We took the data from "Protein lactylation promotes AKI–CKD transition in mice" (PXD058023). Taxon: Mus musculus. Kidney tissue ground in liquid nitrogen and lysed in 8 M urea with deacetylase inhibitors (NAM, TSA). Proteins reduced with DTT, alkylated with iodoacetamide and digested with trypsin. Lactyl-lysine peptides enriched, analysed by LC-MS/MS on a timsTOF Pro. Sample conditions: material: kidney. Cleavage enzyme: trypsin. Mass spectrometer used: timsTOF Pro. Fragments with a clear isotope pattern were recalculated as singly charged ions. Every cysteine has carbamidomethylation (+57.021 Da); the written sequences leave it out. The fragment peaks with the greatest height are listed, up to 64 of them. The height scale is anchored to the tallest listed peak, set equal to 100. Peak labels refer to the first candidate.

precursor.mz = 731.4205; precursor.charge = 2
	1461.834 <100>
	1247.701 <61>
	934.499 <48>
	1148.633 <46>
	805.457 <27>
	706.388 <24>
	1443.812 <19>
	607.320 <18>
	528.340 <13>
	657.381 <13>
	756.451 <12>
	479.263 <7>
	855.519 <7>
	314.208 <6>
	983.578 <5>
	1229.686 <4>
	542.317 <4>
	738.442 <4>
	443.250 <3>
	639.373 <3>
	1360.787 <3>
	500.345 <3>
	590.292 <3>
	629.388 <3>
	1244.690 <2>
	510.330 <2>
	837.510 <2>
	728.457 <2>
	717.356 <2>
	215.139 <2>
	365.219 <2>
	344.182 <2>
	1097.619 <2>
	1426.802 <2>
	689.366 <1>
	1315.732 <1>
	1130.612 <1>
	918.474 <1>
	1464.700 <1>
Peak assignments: 365.219 y3; 479.263 y4; 607.320 y5; 706.388 y6; 805.457 y7; 934.499 y8; 1148.633 y9; 1247.701 y10; 1360.787 y11; 215.139 b2; 314.208 b3; 528.340 b4; 657.381 b5; 756.451 b6; 855.519 b7; 983.578 b8; 1097.619 b9; 1244.690 b10; 1315.732 b11; 590.292 y5-NH3; 689.366 y6-NH3; 1130.612 y9-H2O; 1229.686 y10-H2O; 510.330 b4-H2O; 639.373 b5-H2O; 738.442 b6-H2O; 837.510 b7-H2O; 500.345 a4; 629.388 a5; 728.457 a6; 1461.834 parent; 344.182 internal K[hydroxyisobutyryl]E; 443.250 internal VK[hydroxyisobutyryl]E; 542.317 internal VK[hydroxyisobutyryl]EV
Top hit: TLVK[hydroxyisobutyryl]EVVQNFAK
Confidence: good
Chemical formula: C67H112N16O20; Calculated monoisotopic mass: 1460.8239 Da; Matched intensity: 95%; Cleavages seen: 11 of 11; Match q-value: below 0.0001; Species: Mus musculus; Precursor neutral mass: 1460.826 Da; Residues the ladder does not order: none